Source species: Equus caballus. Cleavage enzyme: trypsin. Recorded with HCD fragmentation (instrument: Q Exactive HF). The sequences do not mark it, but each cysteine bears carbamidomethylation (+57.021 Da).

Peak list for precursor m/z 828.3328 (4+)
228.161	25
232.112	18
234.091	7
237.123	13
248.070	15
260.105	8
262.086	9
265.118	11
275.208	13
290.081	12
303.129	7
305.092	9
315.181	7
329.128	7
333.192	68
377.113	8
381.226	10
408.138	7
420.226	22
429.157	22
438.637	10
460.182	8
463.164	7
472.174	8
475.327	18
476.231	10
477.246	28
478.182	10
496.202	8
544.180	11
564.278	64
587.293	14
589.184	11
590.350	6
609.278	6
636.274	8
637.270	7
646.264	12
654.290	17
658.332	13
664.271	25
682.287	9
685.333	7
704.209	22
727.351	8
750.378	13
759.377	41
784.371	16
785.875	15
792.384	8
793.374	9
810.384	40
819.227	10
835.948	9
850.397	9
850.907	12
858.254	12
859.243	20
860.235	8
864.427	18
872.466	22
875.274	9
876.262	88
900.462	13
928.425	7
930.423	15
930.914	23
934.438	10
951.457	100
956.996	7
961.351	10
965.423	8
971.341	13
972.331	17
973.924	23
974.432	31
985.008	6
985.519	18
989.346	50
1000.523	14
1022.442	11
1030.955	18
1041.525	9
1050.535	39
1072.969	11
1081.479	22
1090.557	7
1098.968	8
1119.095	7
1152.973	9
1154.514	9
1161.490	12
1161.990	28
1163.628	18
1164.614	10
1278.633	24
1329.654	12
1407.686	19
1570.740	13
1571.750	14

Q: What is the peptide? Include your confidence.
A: CPGNCDN[Deamidated]GLCTNSCEYEDLVSNCDSLKK
Confidence: very likely, 95%

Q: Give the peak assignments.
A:
  275.208 y2
  475.327 y4
  590.350 y5
  750.378 y6
  864.427 y7
  951.457 y8
  476.231 y8++
  1050.535 y9
  1163.628 y10
  1278.633 y11
  1407.686 y12
  1570.740 y13
  785.875 y13++
  850.397 y14++
  930.423 y15++
  973.924 y16++
  1030.955 y17++
  1081.479 y18++
  1161.490 y19++
  429.157 b4
  589.184 b5
  704.209 b6
  819.227 b7
  876.262 b8
  989.346 b9
  934.438 y8-NH3
  965.423 y16-NH3++
  1022.442 y17-NH3++
  1072.969 y18-NH3++
  1152.973 y19-NH3++
  858.254 b8-H2O
  859.243 b8-NH3
  971.341 b9-H2O
  972.331 b9-NH3
  961.351 a9
  234.091 int CT-CO
  248.070 int SC
  262.086 int CT
  290.081 int CE
  303.129 int TNS
  377.113 int SCE
  408.138 int YED
  463.164 int CTNS
  544.180 int PGNCD
  974.432 y16++ 13C
  1161.990 y19++ 13C
  1571.750 y13 13C

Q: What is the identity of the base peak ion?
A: The peak at m/z 951.457 is assigned to y8, which represents the last 8 residues (SNCDSLKK), charge 1+.

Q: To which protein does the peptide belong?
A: Cysteine-rich secretory protein 3 (CRISP3, O19010), residues 194 to 221.